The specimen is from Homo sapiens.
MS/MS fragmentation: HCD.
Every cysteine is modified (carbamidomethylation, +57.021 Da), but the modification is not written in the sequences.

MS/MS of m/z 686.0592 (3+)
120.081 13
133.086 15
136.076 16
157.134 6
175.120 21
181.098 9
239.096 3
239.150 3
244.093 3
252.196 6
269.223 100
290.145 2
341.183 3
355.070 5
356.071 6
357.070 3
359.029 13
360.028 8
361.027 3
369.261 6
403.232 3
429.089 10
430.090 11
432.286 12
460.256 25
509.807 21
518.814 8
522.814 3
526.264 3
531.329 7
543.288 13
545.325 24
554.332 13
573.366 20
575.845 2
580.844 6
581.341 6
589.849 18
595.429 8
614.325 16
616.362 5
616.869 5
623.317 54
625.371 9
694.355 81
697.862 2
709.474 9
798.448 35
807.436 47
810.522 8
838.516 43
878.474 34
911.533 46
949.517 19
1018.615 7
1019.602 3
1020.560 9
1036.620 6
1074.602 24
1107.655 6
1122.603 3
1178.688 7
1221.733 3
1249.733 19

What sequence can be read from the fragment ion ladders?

The precursor has m/z 686.0592 and charge 3+, which gives a neutral mass of 2055.156 Da.

y series, C-terminal residue first, counted from water plus a proton (19.018):
y1 175.120: +156.102 = R
y2 290.145: +115.025 = D
y3 403.232: +113.087 = L/I
y4 460.256: +57.024 = G
y5 623.317: +163.061 = Y
y6 694.355: +71.038 = A
y7 807.436: +113.081 = L/I
y8 878.474: +71.038 = A
y9 949.517: +71.043 = A
y10 1020.560: +71.043 = A
From the final y ion to the full peptide (MH+): 1035.60 = unidentified residues

b series | from N-terminus | start H+ (1.007):
b ion 369.261: +368.254 = unidentified residues
b ion 595.429: +226.168 = possibly L/I + L/I
b ion 709.474: +114.045 = N
b ion 838.516: +129.042 = E
b ion 1036.620: +198.104 = a gap that fits P + T (order open)
b ion 1107.655: +71.035 = A
b ion 1178.688: +71.033 = A
b ion 1249.733: +71.045 = A

Combined: {368.254}{226.168}NE{198.104}AAALAYGLDR. These steps give only the mass of each gap. L is written for L/I.

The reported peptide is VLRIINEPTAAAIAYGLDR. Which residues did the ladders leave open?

Gap 368.254 -> VLR (368.254)
Gap 226.168 -> II (226.168)
Gap 198.104 -> PT (198.100)
Total: 2055.148 Da calculated, 2055.156 Da from the precursor.

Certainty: very strong
Peak annotations: y6 (694.355) | y5 (623.317) | y7 (807.436) | b7 (838.516) | y8 (878.474) | y4 (460.256) | b10-H2O^2 (545.325) | y1 (175.120) | b9-H2O^2 (509.807) | y9 (949.517) | b12 (1249.733) | b11^2 (589.849) | imm. Y (136.076) | b10^2 (554.332) | y10 (1020.560) | b6 (709.474) | b12^2 (625.371) | b5 (595.429) | b9^2 (518.814) | a7 (810.522) | b11 (1178.688) | b9-H2O (1018.615) | b10 (1107.655) | b9 (1036.620) | b11-NH3^2 (581.341) | b11-H2O^2 (580.844) | b3 (369.261) | b12-H2O^2 isotope (616.869) | b12-H2O^2 (616.362) | y3 (403.232) | b9-NH3 (1019.602) | internal NE (244.093) | internal PTAA (341.183) | a12 (1221.733) | y2 (290.145)